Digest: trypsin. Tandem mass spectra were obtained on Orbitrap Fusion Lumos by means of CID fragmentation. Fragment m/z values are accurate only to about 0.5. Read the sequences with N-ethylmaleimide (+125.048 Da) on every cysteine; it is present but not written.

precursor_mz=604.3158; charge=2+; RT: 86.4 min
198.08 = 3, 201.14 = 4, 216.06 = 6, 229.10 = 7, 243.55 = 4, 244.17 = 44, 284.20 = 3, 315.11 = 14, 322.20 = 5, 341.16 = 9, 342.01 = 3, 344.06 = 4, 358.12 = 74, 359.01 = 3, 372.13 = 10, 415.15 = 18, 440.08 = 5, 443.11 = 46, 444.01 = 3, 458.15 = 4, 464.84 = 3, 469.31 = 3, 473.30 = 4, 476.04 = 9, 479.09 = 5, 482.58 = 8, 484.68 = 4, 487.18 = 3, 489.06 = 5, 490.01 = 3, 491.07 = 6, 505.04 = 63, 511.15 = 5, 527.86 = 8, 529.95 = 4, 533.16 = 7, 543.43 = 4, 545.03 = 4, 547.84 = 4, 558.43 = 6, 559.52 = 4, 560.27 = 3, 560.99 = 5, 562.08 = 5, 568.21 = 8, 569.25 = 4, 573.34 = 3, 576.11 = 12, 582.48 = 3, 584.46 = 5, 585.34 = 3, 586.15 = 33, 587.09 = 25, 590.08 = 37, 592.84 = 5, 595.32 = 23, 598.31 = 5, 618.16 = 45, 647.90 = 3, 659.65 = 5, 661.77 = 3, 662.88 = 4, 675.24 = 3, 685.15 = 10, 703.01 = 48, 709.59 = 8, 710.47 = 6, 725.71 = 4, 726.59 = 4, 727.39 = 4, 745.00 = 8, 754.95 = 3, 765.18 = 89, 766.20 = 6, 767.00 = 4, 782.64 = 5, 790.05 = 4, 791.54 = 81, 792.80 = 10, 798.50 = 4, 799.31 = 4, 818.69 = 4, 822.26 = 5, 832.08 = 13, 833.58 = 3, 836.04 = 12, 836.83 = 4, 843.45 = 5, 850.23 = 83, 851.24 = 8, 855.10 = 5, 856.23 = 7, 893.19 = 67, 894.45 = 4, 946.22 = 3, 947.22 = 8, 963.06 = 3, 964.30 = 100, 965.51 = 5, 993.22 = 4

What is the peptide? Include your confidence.
1) GWAGAFLFNPK, probability 99%

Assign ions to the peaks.
ion	m/z
y3	358.12
y4	505.04
y5	618.16
y6	765.18
y7	836.04
y8	893.19
y9	964.30
y9++	482.58
y10++	576.11
b3	315.11
b4	372.13
b5	443.11
b6	590.08
b7	703.01
b8	850.23
b7-H2O	685.15
b8-H2O	832.08
a4	344.06
y2 or b2	244.17
b9-NH3 or y9-NH3	947.22
precursor-H2O++	595.32
y3 M+1	359.01
b5 M+1	444.01
y6 M+1	766.20
b8 M+1	851.24

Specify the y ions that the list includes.
y3, y4, y5, y6, y7, y8, y9 and y10.

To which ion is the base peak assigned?
That's y9 at m/z 964.30, in other words the last 9 residues (AGAFLFNPK), charge 1+.

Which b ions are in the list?
b3, b4, b5, b6, b7 and b8.

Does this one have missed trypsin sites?
There are none.